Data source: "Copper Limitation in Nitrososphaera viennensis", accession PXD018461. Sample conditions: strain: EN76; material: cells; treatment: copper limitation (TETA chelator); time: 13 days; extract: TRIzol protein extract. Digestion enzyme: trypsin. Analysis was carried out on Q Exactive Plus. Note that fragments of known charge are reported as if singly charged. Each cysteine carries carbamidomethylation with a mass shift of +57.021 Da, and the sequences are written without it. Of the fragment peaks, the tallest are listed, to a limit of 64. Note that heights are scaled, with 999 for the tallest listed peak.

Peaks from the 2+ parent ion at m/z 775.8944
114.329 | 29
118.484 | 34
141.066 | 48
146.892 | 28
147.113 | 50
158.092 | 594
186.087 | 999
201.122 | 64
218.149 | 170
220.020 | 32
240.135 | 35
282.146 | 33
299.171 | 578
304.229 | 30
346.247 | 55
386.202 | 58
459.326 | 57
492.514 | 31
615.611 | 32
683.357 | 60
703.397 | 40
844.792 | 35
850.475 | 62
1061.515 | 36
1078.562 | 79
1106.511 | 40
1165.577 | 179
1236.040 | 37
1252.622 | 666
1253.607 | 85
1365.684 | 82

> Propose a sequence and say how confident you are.
- NAISSNNFEDLKAK (0.99)

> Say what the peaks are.
147.113: y(1) | 158.092: a(2) | 186.087: b(2) | 201.122: y(2)-17 | 218.149: y(2) | 282.146: b(3)-17 | 299.171: b(3) | 346.247: y(3) | 386.202: b(4) | 459.326: y(4) | 683.357: y(12)^2 | 703.397: y(6) | 850.475: y(7) | 1061.515: y(9)-17 | 1078.562: y(9) | 1165.577: y(10) | 1252.622: y(11) | 1365.684: y(12)

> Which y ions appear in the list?
y1, y2, y3, y4, y6, y7, y9, y10, y11 and y12.